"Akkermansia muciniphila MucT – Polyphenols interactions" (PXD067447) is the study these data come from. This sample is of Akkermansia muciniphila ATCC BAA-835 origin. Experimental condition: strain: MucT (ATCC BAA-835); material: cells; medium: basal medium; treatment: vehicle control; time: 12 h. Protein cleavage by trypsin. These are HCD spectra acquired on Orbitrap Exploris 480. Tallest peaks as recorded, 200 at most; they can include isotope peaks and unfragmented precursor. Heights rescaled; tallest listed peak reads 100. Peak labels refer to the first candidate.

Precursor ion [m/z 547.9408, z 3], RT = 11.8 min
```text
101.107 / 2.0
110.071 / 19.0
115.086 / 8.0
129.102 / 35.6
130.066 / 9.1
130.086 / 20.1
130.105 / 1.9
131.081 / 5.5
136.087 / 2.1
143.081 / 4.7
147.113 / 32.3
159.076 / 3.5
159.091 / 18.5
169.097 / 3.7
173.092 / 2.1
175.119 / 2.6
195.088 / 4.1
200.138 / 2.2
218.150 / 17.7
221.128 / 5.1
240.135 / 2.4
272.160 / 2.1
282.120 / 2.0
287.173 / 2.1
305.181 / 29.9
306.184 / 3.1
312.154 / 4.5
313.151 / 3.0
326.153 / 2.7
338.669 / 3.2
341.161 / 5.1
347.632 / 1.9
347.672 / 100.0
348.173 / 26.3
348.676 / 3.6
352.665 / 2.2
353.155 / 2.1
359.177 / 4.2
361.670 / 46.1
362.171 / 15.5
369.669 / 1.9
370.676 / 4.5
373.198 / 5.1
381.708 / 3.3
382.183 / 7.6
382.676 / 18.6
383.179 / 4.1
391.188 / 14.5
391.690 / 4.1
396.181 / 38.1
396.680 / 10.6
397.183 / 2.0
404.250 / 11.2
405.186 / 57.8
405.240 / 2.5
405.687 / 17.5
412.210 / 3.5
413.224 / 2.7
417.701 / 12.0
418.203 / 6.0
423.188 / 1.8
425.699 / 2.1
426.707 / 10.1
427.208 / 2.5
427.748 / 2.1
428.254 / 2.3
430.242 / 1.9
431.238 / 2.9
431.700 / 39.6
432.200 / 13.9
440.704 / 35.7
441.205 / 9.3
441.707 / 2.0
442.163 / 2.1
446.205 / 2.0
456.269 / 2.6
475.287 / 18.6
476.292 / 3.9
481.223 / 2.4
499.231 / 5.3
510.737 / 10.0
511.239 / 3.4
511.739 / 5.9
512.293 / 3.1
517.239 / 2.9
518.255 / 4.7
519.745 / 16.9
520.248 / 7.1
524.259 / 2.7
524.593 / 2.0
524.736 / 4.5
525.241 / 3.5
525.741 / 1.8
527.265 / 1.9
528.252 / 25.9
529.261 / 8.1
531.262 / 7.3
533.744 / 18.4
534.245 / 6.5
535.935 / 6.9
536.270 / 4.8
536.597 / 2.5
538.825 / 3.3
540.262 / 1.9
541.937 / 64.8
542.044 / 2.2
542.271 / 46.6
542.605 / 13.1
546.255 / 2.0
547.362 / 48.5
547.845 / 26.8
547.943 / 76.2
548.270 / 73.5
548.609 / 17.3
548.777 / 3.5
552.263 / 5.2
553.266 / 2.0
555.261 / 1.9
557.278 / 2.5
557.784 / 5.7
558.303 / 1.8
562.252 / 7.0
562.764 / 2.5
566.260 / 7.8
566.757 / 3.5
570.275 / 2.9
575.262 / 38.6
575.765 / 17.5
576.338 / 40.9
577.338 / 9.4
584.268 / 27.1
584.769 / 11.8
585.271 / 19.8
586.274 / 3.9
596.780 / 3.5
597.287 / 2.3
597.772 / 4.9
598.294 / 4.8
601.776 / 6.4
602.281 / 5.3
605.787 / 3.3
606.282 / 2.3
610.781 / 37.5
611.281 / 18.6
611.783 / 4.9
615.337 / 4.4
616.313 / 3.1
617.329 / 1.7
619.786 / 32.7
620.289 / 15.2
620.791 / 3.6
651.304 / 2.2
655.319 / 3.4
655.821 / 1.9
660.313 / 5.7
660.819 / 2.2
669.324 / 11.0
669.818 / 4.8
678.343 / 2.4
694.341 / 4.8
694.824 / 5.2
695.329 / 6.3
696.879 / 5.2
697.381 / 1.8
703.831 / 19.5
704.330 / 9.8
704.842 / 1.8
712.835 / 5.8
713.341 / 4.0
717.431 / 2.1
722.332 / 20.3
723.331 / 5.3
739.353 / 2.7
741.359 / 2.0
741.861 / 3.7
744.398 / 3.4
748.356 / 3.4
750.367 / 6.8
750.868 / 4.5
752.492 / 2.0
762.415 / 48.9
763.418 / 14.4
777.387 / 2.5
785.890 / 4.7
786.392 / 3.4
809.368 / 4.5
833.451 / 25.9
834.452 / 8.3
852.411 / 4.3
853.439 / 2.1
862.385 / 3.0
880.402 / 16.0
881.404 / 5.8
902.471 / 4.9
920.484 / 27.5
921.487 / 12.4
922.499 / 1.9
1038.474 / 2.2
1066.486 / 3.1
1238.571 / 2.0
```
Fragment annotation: 547.943 precursor^3, 541.937 precursor-18^3, 405.186 b8^2, 762.415 y7, 542.271 precursor-18^3 M+1, 361.670 b7^2, 576.338 y6, 431.700 b9-18^2, 575.262 b11-18^2, 396.181 b8-18^2, 610.781 b12-18^2, 440.704 b9^2, 129.102 y1-18, 619.786 b12^2, 147.113 y1, 305.181 y3, 920.484 y9, 584.268 b11^2, 528.252 b5, 833.451 y8, 722.332 b7, 130.086 y1-17, 703.831 b14-18^2, 110.071 Imm-H, 611.281 b12-18^2 M+1, 475.287 y5, 159.091 Imm-W, 533.744 b10^2, 218.150 y2, 405.687 b8^2 M+1, 575.765 b11-18^2 M+1, 880.402 b9, 362.171 b7^2 M+1, 620.289 b12^2 M+1, 763.418 y7 M+1, 432.200 b9-18^2 M+1, 542.605 precursor-18^3 M+2, 921.487 y9 M+1, 584.769 b11^2 M+1, 404.250 y4, 669.324 b13^2, 396.680 b8-18^2 M+1, 704.330 b14-18^2 M+1, 577.338 y6 M+1, 441.205 b9^2 M+1, 834.452 y8 M+1, 115.086 a2, 750.367 y14^2, 534.245 b10^2 M+1, 712.835 b14^2, 881.404 b9 M+1, 557.784 y11^2, 660.313 b13-18^2, 131.081 internal SA-28, 723.331 b7 M+1, 373.198 y7-17^2, 611.783 b12-18^2 M+2, 902.471 y9-18, 694.341 a7, 785.890 y15^2, 143.081 b2, 750.868 y14^2 M+1, 809.368 b8, 524.736 b10-18^2, 852.411 a9, 195.088 internal GH, 713.341 b14^2 M+1, 476.292 y5 M+1, 741.861 y14-17^2, 620.791 b12^2 M+2, 159.076 internal SA, 525.241 b10-18^2 M+1, 786.392 y15^2 M+1, 748.356 b15^2, 744.398 y7-18, 381.708 y7^2, 1066.486 b10, 306.184 y3 M+1, 862.385 b9-18, 413.224 b4, 739.353 b15-18^2, 524.259 y15^3, 200.138 y2-18, 352.665 b7-18^2, 660.819 b13-18^2 M+1, 353.155 b7-17^2, 272.160 internal TAV, 287.173 y3-18, 173.092 internal TA, 524.593 y15^3 M+1, 397.183 b8-18^2 M+2, 446.205 internal SAWT, 441.707 b9^2 M+2, 1238.571 b12, 741.359 y14-18^2, 282.120 internal GHS, 101.107 Imm-K, 130.105 y1-18 M+1, 922.499 y9 M+2, 525.741 b10-18^2 M+2
Proposed peptide: AANRDGHSAWTAVSAK
Match confidence: 99%
Formula: C69H108N24O23; Share of listed intensity explained: 66%; Bond coverage: 13 of 15; Protein match: Glycoside hydrolase family 31 (Amuc_1008, B2UQU9); Protein's organism: Akkermansia muciniphila; Measured neutral mass: 1640.801 Da